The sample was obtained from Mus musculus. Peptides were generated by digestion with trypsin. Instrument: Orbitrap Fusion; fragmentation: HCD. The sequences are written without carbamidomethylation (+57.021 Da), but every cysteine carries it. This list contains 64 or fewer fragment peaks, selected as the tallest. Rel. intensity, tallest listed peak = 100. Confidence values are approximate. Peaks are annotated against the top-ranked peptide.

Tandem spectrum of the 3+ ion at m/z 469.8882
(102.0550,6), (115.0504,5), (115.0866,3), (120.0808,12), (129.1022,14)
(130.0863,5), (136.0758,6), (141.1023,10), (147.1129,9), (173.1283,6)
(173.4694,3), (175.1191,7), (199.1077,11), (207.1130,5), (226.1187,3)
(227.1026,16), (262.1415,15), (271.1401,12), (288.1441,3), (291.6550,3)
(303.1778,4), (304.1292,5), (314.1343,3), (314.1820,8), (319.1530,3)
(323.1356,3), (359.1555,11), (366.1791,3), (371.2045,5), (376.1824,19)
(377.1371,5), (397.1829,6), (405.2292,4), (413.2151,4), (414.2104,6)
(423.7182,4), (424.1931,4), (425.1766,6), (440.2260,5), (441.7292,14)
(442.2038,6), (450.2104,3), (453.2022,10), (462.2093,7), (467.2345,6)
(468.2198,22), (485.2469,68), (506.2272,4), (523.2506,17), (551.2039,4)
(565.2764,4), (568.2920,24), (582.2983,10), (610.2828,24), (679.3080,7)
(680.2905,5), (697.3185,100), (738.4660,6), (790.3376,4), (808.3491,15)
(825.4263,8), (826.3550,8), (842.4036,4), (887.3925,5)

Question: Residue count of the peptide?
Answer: It contains 12 residues.

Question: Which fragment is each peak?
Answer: 147.1129 (y1), 262.1415 (y2), 376.1824 (y3), 523.2506 (y4), 610.2828 (y5), 697.3185 (y6), 826.3550 (y7), 462.2093 (y8²⁺), 314.1820 (b2), 371.2045 (b3), 485.2469 (b4), 582.2983 (b5), 291.6550 (b5²⁺), 129.1022 (y1-H2O), 130.0863 (y1-NH3), 359.1555 (y3-NH3), 506.2272 (y4-NH3), 679.3080 (y6-H2O), 680.2905 (y6-NH3), 808.3491 (y7-H2O), 453.2022 (y8-H2O²⁺), 467.2345 (b4-H2O), 468.2198 (b4-NH3), 565.2764 (b5-NH3), 199.1077 (internal PE-CO), 227.1026 (internal PE), 314.1343 (internal PES), 414.2104 (internal K[+114.0429]GN), 102.0550 (immonium E), 120.0808 (immonium F)

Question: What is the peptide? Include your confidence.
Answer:
1. AK[+114.0429]GNPESSFNDK, confident, 99%

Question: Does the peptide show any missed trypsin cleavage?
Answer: The peptide contains none.

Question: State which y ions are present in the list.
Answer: y1, y2, y3, y4, y5, y6, y7 and y8.

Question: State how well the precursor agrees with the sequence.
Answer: Expected m/z 469.8882; deviation +0.1 ppm.